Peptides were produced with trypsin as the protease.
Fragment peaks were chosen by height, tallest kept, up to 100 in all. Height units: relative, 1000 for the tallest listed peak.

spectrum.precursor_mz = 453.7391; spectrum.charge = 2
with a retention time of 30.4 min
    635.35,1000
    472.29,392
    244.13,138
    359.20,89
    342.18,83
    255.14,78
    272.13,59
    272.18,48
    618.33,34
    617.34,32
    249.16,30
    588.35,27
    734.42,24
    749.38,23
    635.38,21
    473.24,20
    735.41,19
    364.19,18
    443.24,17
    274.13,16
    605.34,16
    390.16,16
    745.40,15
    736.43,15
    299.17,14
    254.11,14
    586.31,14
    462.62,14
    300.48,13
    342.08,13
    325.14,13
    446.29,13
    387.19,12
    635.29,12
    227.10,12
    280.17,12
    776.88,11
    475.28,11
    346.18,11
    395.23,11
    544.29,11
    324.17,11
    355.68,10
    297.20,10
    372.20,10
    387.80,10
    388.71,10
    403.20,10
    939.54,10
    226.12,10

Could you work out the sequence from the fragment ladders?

From precursor m/z 453.7391 and charge 2+, the neutral mass comes to 905.464 Da.

Here is the y series, read from the C-terminus and starting from water plus a proton (19.018):
y2 272.18: +253.16 = perhaps P + R (order unknown)
y3 359.20: +87.02 = S
y4 472.29: +113.09 = L/I
y5 635.35: +163.06 = Y
y6 734.42: +99.07 = V
Mass difference, last y ion to MH+: 172.05 = D with the terminal +57.02

That gives [Carbamidomethyl]-DVYLS[253.16 Da]; these steps do not settle the rest. Mass does not tell L from I, so L stands for either.

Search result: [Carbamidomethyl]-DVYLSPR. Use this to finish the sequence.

Gap 253.16 -> PR (253.154)
Total: 905.461 Da calculated, 905.464 Da from the precursor.

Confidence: good, 85%
Alternatives: D[Carbamidomethyl]VYLSPR (speculative, 5%)
Peak assignments (first sequence):
m/z 244.13: a2
m/z 254.11: b2-H2O
m/z 255.14: y2-NH3
m/z 272.13: b2
m/z 272.18: y2
m/z 342.18: y3-NH3
m/z 346.18: internal-YLS-H2O
m/z 359.20: y3
m/z 364.19: internal-YLS
m/z 472.29: y4
m/z 617.34: y5-H2O
m/z 618.33: y5-NH3
m/z 635.35: y5
m/z 734.42: y6